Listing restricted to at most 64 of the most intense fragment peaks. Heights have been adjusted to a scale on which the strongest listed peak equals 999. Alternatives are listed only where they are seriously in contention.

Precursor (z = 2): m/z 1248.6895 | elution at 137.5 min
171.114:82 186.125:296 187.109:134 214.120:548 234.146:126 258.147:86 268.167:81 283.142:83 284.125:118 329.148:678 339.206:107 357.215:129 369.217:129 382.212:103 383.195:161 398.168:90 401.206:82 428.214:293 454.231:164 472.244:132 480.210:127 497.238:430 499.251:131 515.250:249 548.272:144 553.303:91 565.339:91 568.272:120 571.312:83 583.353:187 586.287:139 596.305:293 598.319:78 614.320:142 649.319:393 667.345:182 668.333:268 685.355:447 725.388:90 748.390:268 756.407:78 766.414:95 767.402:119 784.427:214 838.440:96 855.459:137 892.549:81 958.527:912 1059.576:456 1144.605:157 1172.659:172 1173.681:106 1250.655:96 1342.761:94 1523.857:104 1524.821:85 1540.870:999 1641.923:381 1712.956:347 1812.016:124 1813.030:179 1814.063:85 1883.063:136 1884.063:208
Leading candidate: NVDVSVAVATPTGLITPIVTNAESK
Confidence: confident, 99%
Calculated monoisotopic mass: 2495.3483 Da | Precursor mass error: +6.5 ppm | Explained intensity: 79% | Bonds covered: 17 of 24 | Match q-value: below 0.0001
Explained peaks:
mz,ion
234.15,y2
548.27,y5
649.32,y6
748.39,y7
958.53,y9
1059.58,y10
1172.66,y11
1342.76,y13
1540.87,y15
1641.92,y16
1712.96,y17
1812.02,y18
1883.06,y19
214.12,b2
329.15,b3
428.21,b4
515.25,b5
614.32,b6
685.36,b7
784.43,b8
855.46,b9
497.24,b5-H2O
596.31,b6-H2O
667.35,b7-H2O
668.33,b7-NH3
766.41,b8-H2O
767.40,b8-NH3
838.44,b9-NH3
186.13,a2
171.11,internal VA
187.11,internal VS
258.15,internal SVA
357.22,internal VSVA
369.22,internal VATP
401.21,internal VDVS
583.35,internal PTGLIT
1813.03,y18 iso1
1884.06,y19 iso1

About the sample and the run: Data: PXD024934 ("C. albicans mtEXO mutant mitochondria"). The sample originates from Candida albicans. The sample: material: isolated mitochondria; extract: FASP trypsin digest. Digest: trypsin. Spectra were recorded on LTQ Orbitrap Elite using HCD fragmentation.